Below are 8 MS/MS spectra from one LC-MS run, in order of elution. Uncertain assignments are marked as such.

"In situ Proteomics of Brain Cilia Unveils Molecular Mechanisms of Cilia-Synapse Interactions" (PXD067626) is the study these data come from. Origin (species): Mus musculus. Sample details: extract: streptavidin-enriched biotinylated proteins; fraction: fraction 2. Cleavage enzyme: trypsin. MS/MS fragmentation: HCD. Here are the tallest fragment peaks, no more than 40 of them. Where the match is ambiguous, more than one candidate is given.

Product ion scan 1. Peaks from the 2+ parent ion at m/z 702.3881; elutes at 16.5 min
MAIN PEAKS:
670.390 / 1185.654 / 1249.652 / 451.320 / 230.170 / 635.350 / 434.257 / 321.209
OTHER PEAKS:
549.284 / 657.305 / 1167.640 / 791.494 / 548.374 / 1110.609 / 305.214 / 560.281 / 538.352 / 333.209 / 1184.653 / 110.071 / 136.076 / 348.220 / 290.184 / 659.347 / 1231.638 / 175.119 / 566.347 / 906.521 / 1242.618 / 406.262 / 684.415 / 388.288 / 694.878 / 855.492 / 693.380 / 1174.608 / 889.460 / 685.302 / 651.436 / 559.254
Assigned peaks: 451.320 = y1, 538.352 = y2, 651.436 = y3, 855.492 = y5, 434.257 = b1, 549.284 = b2, 791.494 = y5-CH4SO, 906.521 = y6-CH4SO, 889.460 = b6-CH4SO, 406.262 = a1, 670.390 = precursor-CH4SO 2+, 693.380 = precursor-H2O 2+, 305.214 = whole tag
First choice: (tmtpro)-EDGM(ox)LSK(tmtpro), 0.90
Order not shown by the fragments: G3-M4

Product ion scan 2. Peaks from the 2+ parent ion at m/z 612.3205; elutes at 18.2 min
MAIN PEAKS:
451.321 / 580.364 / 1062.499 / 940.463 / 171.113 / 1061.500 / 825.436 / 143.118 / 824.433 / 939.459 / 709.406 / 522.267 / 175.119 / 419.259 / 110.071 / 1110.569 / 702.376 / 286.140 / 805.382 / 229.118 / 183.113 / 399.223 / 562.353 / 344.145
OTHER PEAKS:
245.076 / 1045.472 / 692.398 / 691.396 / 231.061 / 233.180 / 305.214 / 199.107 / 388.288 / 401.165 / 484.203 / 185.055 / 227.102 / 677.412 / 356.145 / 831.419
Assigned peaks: 175.119 = y1, 522.267 = y4, 805.382 = y7, 419.259 = b1, 702.376 = b4, 831.419 = b5, 305.214 = whole tag
First choice: (tmtpro)-NPADEAFR, 0.90
Order not shown by the fragments: P2-D4, A6-F7

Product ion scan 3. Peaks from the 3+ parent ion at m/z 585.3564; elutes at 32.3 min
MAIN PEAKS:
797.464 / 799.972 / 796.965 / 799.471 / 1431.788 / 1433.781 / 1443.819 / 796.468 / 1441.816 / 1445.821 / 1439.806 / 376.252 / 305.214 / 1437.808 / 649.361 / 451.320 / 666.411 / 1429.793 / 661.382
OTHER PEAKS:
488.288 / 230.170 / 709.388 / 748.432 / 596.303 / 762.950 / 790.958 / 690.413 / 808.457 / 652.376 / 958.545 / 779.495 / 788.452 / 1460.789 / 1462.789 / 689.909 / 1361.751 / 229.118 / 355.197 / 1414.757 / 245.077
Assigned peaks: 451.320 = y1, 666.411 = y3, 779.495 = y4, 689.909 = y9 2+, 376.252 = b1, 649.361 = b3, 748.432 = b4, 488.288 = b6 2+, 652.376 = b9 2+, 958.545 = b6-NH3, 305.214 = whole tag, 690.413 = y9 2+ 13C
First choice: (tmtpro)-AWSVARLSQK(tmtpro), 0.90
Order not shown by the fragments: W2-S3, A5-R6, S8-Q9

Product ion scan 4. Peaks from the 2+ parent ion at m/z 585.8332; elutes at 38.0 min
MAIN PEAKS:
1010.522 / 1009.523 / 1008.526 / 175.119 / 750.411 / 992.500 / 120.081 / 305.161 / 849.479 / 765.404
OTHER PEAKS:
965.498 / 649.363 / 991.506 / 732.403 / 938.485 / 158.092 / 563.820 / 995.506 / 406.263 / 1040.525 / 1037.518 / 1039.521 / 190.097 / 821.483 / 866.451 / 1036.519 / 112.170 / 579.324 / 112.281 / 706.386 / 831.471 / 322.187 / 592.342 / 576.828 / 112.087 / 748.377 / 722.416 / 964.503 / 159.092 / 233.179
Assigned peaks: 175.119 = y1, 322.187 = y2, 579.324 = y5, 765.404 = y6, 406.263 = b1, 592.342 = b2, 649.363 = b3, 750.411 = b4, 849.479 = b5, 158.092 = y1-NH3, 305.161 = y2-NH3, 748.377 = y6-NH3, 732.403 = b4-H2O, 831.471 = b5-H2O, 722.416 = a4, 821.483 = a5, 576.828 = precursor-H2O 2+, 112.087 = R-NH3 immonium, 120.081 = F immonium, 159.092 = W immonium
First choice: (tmtpro)-TWGTVFR, 0.99
Order not shown by the fragments: none

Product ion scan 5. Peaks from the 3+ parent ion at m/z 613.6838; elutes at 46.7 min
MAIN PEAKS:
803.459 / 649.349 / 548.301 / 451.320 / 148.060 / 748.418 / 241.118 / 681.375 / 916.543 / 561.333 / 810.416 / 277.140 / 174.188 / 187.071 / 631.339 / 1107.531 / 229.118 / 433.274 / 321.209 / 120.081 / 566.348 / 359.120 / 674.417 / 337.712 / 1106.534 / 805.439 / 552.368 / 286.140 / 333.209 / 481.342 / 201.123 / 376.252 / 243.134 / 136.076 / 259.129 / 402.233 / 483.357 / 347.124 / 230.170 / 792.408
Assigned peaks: 451.320 = y1, 566.348 = y2, 681.375 = y3, 810.416 = y4, 433.274 = b1, 561.333 = b2, 674.417 = b3, 803.459 = b4, 916.543 = b5, 792.408 = y4-H2O
First choice: (tmtpro)-QQLELLEDDK(tmtpro), 0.99
Order not shown by the fragments: none

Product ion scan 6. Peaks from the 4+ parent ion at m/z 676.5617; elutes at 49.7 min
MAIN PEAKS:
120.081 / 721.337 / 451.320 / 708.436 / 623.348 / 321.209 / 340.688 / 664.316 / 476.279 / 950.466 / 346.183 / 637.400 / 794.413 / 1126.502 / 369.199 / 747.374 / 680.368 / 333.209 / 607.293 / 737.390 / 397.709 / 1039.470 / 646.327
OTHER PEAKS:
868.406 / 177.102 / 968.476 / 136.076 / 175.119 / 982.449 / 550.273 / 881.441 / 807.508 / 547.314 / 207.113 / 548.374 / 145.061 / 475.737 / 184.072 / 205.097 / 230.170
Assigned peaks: 175.119 = y1, 346.183 = y4, 550.273 = y6, 607.293 = y7, 664.316 = y8, 721.337 = y9, 868.406 = y10, 982.449 = y12, 1039.470 = y13, 1126.502 = y14, 476.279 = b3, 623.348 = b4, 680.368 = b5, 737.390 = b6, 794.413 = b7, 881.441 = b8, 968.476 = b9, 950.466 = b9-H2O, 145.061 = int. GS, 177.102 = int. GF-CO, 205.097 = int. GF, 120.081 = F immonium
First choice: (tmtpro)-GGGFGGGSSFGGGSGFSGGGFGGGGFGGGR, 0.99
Order not shown by the fragments: G1-G3, F10-F16, G25-F26

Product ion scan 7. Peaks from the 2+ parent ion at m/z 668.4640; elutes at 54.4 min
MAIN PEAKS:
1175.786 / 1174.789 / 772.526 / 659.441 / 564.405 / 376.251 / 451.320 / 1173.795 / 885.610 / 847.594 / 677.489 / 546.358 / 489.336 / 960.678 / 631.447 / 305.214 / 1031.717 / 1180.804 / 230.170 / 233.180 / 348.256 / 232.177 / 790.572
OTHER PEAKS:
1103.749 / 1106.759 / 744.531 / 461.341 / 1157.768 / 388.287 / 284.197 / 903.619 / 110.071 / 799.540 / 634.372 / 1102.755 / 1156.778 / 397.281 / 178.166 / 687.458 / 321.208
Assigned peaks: 451.320 = y1, 564.405 = y2, 677.489 = y3, 790.572 = y4, 847.594 = y5, 960.678 = y6, 376.251 = b1, 489.336 = b2, 546.358 = b3, 659.441 = b4, 772.526 = b5, 885.610 = b6, 348.256 = a1, 461.341 = a2, 631.447 = a4, 744.531 = a5, 284.197 = int. IGI, 397.281 = int. IGIL, 305.214 = whole tag
First choice: (tmtpro)-AIGILLK(tmtpro), 0.40 or (tmtpro)-AGIILLK(tmtpro), 0.35 or anything else, 0.25

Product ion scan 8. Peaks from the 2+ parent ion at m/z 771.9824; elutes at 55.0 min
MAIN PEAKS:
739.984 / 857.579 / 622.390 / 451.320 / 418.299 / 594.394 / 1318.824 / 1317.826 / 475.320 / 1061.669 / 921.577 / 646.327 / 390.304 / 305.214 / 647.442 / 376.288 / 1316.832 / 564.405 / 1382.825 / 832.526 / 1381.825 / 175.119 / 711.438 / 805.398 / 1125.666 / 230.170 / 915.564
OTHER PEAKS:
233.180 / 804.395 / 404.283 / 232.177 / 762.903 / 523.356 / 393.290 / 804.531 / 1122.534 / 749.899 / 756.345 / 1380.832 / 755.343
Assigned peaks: 451.320 = y1, 564.405 = y2, 711.438 = y3, 921.577 = y5, 1125.666 = y7, 418.299 = b1, 475.320 = b2, 622.390 = b3, 832.526 = b5, 647.442 = y3-CH4SO, 857.579 = y5-CH4SO, 1061.669 = y7-CH4SO, 915.564 = b6-CH4SO, 390.304 = a1, 594.394 = a3, 804.531 = a5, 739.984 = precursor-CH4SO 2+, 305.214 = whole tag
First choice: (tmtpro)-IGFPLM(ox)IK(tmtpro), 0.99
Order not shown by the fragments: P4-L5